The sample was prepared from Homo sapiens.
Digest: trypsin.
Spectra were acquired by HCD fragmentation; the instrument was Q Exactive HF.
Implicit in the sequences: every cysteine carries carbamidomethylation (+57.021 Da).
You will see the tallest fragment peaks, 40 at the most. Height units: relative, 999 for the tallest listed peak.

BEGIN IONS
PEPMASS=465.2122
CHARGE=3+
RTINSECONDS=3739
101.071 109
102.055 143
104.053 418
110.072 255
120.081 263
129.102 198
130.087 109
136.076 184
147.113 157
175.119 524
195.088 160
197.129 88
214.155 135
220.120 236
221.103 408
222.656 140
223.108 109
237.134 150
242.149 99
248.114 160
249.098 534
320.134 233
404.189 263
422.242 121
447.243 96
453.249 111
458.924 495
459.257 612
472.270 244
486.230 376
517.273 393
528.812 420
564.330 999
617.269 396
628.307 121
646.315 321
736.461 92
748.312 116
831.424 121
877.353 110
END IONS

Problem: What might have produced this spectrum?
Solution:
  ERAEMMELNDR (confident, 99%)

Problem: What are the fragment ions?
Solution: y1 175.119, immonium M 104.053, b5 617.269, y4 517.273, b4 486.230, y5 646.315, y3 404.189, a1 102.055, y5-H2O 628.307, b6 748.312, b7 877.353